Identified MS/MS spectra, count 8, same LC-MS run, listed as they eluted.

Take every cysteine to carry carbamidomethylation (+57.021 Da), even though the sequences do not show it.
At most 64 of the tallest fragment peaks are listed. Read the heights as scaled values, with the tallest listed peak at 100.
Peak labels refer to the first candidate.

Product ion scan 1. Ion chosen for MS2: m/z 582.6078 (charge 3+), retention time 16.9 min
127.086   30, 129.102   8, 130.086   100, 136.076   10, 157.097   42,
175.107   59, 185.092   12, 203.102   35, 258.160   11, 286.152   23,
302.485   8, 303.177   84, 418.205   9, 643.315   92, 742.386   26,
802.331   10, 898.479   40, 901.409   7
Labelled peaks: internal GV-28 (129.102), imm(Y) (136.076), internal GV (157.097), a2 (175.107), b2-18 (185.092), b2 (203.102), y2-17 (286.152), y2 (303.177), y3 (418.205), y5 (643.315), y6 (742.386), y8 (898.479)
Best hit: TTTDYEHGVVPQDQR
Reliability: 90%
Modifications: none
Formula: C73H112N22O28

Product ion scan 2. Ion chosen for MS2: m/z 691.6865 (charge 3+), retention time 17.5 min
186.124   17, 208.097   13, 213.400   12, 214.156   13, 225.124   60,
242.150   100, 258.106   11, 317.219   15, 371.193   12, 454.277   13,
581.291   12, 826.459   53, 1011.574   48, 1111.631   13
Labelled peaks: internal GK (186.124), a2 (214.156), b2-17 (225.124), b2 (242.150), internal QE (258.106), y3 (317.219), b3 (371.193), y4 (454.277), y7 (826.459), y9 (1011.574)
Best hit: LQETGDM[Oxidation]TAVGKPFQHAVK
Reliability: 90%
Modifications: oxidation on M7
Formula: C90H145N25O29S

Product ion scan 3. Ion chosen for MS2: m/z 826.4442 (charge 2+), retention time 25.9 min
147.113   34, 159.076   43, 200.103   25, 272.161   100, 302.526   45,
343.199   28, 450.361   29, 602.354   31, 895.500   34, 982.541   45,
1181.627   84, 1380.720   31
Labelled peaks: y1 (147.113), b2 (159.076), internal AQ (200.103), b3 (272.161), b4 (343.199), y6 (602.354), y9 (895.500), y10 (982.541), y12 (1181.627), y14 (1380.720)
Best hit: SALAQAQSGHVAAALEK
Reliability: 99%
Modifications: none
Formula: C70H118N22O24

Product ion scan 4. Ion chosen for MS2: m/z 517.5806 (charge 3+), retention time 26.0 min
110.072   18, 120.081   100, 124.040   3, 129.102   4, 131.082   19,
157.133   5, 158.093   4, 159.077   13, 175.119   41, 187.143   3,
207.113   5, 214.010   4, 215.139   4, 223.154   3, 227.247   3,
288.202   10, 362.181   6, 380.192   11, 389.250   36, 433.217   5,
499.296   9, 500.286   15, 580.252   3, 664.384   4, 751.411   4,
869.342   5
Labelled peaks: imm(H) (110.072), imm(F) (120.081), y1-17 (158.093), y1 (175.119), a2 (215.139), y2 (288.202), b3-18 (362.181), b3 (380.192), y3 (389.250), b4-18 (433.217), y4-18 (499.296), y4-17 (500.286), b5-18 (580.252), y5 (664.384), y6 (751.411), b8-18 (869.342)
Best hit: EIHAM[Oxidation]SDSFQTLR
Reliability: 99%
Modifications: oxidation on M5
Formula: C65H103N19O23S

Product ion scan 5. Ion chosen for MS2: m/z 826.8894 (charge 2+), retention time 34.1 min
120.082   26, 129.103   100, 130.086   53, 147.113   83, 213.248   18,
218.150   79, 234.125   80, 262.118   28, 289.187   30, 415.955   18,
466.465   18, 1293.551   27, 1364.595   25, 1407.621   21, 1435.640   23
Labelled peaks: imm(F) (120.082), y1-18 (129.103), y1-17 (130.086), y1 (147.113), y2 (218.150), a2 (234.125), b2 (262.118), y3 (289.187), b11 (1293.551), b12 (1364.595), b13 (1435.640)
Best hit: NFSAEEREAMQAAAK
Reliability: 90%
Modifications: none
Formula: C68H109N21O25S

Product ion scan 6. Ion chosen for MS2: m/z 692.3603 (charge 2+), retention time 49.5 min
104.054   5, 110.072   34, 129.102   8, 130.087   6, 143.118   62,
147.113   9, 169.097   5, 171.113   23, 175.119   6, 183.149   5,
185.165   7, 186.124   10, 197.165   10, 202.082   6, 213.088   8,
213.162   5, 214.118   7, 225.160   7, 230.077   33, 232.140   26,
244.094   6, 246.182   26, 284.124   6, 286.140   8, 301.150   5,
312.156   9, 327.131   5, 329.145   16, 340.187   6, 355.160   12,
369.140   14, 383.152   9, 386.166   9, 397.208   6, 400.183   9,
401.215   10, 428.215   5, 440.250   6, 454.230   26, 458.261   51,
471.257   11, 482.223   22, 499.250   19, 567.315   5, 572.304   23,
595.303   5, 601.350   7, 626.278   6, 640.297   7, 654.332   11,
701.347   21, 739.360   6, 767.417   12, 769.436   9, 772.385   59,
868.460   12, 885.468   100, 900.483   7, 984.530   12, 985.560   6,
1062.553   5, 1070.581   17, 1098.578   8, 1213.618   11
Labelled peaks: y1-18 (129.102), y1-17 (130.087), a2 (143.118), y1 (147.113), b2 (171.113), internal VL-28 (185.165), internal NV-28 (186.124), internal DN-28 (202.082), internal PD (213.088), internal VL (213.162), internal NV (214.118), internal DN (230.077), internal EN (244.094), y2 (246.182), b3 (286.140), internal PDV (312.156), internal NPD (327.131), internal DNV (329.145), b4-17 (383.152), b4 (400.183), internal LAEN (428.215), y4-18 (440.250), y4 (458.261), a5 (471.257), b5-17 (482.223), b5 (499.250), y5 (572.304), b6-17 (595.303), y6 (701.347), y7 (772.385), y8 (885.468), y9 (984.530), y10 (1098.578)
Best hit: GIDNVLAENPDVK
Reliability: 99%
Modifications: none
Formula: C59H98N16O22

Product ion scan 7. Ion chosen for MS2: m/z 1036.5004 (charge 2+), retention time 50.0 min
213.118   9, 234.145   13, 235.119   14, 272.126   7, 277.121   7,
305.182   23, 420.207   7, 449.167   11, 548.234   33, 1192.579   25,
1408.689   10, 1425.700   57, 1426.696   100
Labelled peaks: y2 (234.145), internal PH (235.119), b3 (272.126), internal EF (277.121), y3 (305.182), y4 (420.207), internal GDEF (449.167), b5 (548.234), y15 (1425.700)
Best hit: VGDEFVPHSAEGAAATLDASK
Reliability: 90%
Modifications: none
Formula: C89H138N24O33

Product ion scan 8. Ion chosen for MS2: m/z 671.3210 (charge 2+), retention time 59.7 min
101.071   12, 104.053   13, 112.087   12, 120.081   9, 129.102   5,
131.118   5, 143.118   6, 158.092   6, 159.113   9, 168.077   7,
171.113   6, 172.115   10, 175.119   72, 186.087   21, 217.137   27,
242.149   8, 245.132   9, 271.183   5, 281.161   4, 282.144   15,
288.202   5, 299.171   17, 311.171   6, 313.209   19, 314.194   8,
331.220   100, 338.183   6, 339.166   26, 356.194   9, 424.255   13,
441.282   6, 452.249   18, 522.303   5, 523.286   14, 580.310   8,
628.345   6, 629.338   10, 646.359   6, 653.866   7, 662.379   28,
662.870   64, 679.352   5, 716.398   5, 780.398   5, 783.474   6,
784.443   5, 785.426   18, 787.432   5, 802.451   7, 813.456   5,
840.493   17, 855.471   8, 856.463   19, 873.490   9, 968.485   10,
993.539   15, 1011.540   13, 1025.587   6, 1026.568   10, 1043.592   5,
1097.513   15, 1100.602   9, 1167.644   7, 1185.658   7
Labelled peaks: imm(M) (104.053), imm(R-17) (112.087), imm(F) (120.081), y1-17 (158.092), y1 (175.119), a2 (217.137), b2 (245.132), y2 (288.202), y5 (679.352), y6 (780.398), y8 (968.485), y9 (1097.513)
Best hit: MLESTTFDELR
Reliability: 99%
Modifications: none
Formula: C57H92N14O21S

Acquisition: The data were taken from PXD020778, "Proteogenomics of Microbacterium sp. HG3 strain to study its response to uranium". Organism(s): Microbacterium sp. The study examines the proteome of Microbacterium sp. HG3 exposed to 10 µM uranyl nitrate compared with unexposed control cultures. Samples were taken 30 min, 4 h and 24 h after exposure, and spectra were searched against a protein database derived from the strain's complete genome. enzyme=trypsin. Note that the instrument was Q Exactive HF.